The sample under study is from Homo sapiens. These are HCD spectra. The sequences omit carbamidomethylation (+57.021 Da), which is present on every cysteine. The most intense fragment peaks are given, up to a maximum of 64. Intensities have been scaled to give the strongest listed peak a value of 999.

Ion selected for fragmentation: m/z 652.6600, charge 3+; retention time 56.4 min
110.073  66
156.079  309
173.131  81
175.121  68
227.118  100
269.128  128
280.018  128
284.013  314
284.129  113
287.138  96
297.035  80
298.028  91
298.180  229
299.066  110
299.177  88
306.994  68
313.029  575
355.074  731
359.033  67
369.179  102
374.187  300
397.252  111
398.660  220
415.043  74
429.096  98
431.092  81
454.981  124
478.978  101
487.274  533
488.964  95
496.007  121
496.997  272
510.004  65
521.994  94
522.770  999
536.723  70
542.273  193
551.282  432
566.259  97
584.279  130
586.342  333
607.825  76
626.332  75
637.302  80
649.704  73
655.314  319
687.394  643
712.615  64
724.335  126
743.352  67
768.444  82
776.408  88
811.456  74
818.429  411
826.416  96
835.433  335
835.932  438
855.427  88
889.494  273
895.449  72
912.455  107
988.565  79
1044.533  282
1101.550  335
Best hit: ASQPEAASLGPEMTVLFAH
Conf.: 0.99
Chemical formula: C86H134N22O28S | Calculated mass: 1954.9459 Da | Precursor mass error: +6.3 ppm | Bonds covered: 13 of 18 | Stretches of unproven order: A1-Q3, P4-A6, P11-E12
Peaks accounted for:
- y1+, 156.079
- y2+, 227.118
- y3+, 374.187
- y4+, 487.274
- y5+, 586.342
- y6+, 687.394
- y7+, 818.429
- y9+, 1044.533
- y9++, 522.770
- y10+, 1101.550
- y10++, 551.282
- y11++, 607.825
- y16++, 835.433
- b3+, 287.138
- b6+, 584.279
- b7+, 655.314
- b9+, 855.427
- b10+, 912.455
- y10-H2O++, 542.273
- y16-H2O++, 826.416
- b3-H2O+, 269.128
- b6-H2O+, 566.259
- b7-H2O+, 637.302
- b8-H2O+, 724.335
- int GPE, 284.129
- int PEAA, 369.179
- immonium H, 110.073
- y16++ isotope, 835.932